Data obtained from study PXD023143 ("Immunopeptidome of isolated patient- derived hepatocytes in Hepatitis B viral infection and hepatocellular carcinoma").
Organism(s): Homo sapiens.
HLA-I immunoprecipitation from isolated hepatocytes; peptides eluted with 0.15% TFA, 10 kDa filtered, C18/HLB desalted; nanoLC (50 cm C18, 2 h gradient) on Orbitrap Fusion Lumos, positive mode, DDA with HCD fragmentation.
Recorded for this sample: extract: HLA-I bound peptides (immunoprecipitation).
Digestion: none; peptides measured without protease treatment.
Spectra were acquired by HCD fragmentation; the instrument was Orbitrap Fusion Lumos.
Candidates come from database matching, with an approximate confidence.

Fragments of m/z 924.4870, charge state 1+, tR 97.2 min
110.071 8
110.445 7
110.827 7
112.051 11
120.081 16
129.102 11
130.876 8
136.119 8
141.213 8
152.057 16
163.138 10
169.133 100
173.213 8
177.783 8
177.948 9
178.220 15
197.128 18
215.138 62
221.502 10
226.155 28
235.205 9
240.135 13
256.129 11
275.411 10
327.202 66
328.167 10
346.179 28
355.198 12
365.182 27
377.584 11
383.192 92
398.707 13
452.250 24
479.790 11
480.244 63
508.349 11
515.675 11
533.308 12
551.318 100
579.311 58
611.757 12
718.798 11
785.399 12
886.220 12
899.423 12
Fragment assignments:
215.14	y2 +PV
346.18	y3 +M
383.19	b4
480.24	b5 +P
579.31	b6 +V
328.17	y3-H2O
365.18	b4-H2O
197.13	a2
355.20	a4
452.25	a5
551.32	a6
256.13	internal TGP
Sequences that fit:
  (pyro)-QLTGPVMPV, probability 99%
Modified residues: cyclisation to pyroglutamate on the N-terminus
Monoisotopic mass: 923.4786 Da
Mass error: +1.2 ppm
Bond coverage: 4 of 8
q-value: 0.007
Source protein: Large ribosomal subunit protein eL13 (RPL13, P26373)
Residues: 149-157
Species: Homo sapiens
Observed mass: 923.480 Da
Stretches of unproven order: Q1-G4, P8-V9